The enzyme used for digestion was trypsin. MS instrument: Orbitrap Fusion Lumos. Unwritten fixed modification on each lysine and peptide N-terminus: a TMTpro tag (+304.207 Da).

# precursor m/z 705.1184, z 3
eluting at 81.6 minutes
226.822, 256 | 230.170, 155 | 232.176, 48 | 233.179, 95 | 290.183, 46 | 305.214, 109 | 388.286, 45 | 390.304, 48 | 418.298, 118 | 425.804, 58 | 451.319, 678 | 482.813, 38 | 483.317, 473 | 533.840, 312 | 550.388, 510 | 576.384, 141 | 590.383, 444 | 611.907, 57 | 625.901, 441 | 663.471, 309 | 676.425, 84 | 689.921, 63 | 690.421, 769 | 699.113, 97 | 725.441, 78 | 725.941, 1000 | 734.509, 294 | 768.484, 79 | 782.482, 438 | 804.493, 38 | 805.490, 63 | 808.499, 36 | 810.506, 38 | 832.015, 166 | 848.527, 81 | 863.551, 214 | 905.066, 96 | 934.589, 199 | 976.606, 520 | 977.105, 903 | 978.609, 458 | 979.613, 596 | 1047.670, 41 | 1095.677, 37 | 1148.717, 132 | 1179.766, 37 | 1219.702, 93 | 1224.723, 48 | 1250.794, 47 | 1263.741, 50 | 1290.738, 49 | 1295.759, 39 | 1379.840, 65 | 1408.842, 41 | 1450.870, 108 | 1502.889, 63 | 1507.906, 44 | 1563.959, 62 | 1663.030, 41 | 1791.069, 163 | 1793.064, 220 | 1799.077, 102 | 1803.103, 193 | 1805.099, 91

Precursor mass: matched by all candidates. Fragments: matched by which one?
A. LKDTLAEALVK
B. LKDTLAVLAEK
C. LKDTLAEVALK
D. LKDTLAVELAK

A, LKDTLAEALVK. Match counts for b and y ions: 26 for A, 17 for B, 20 for C and 17 for D.

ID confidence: 99%
Peak assignments: 305.214: intact tag | 390.304: a1 | 418.298: b1 | 425.804: b2²⁺ | 451.319: y1 | 483.317: b3²⁺ | 533.840: b4²⁺ | 550.388: y2 | 590.383: b5²⁺ | 625.901: b6²⁺ | 663.471: y3 | 690.421: b7²⁺ | 699.113: precursor-H2O³⁺ | 725.941: b8²⁺ | 734.509: y4 | 782.482: b9²⁺ | 832.015: b10²⁺ | 848.527: y10²⁺ | 863.551: y5 | 934.589: y6 | 1047.670: y7 | 1148.717: y8 | 1179.766: b5 | 1250.794: b6 | 1263.741: y9 | 1379.840: b7 | 1450.870: b8 | 1563.959: b9 | 1663.030: b10